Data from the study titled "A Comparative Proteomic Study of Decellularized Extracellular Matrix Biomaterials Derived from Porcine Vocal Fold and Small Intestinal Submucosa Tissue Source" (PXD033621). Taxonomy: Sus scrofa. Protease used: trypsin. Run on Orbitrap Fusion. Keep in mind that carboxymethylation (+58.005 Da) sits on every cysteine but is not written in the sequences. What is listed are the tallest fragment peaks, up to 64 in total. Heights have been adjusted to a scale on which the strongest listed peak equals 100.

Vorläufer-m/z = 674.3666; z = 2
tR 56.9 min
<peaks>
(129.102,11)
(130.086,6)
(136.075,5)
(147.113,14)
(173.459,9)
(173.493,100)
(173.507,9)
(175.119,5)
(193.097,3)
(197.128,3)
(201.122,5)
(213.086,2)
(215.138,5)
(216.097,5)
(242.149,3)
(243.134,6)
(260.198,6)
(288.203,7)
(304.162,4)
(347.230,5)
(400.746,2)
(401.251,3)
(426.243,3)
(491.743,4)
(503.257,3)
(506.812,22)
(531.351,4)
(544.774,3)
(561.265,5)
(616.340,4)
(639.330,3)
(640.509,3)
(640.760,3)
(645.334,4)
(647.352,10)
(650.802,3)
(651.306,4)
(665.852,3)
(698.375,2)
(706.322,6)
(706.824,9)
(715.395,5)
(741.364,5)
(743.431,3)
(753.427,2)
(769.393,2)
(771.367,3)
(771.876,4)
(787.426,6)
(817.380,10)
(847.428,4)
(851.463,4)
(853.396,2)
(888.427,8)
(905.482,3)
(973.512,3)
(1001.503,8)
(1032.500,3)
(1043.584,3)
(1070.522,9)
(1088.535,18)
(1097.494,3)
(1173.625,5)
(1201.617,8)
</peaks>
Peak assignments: 129.10 [y1-H2O], 130.09 [y1-NH3], 136.08 [immonium Y], 147.11 [y1], 193.10 [a2], 260.20 [y2], 347.23 [y3], 506.81 [y9 2+], 531.35 [y5], 544.77 [b10 2+], 665.85 [p-NH3 2+], 743.43 [y7], 817.38 [b7], 888.43 [b8], 973.51 [a9], 1001.50 [b9], 1070.52 [b10-H2O], 1088.54 [b10], 1173.63 [a11], 1201.62 [b11]
Top hit: GYDLRPDAISIK (99%)
Chemical formula: C60H98N16O19
Monoisotopic mass: 1346.7194 Da
Precursor error: -0.6 ppm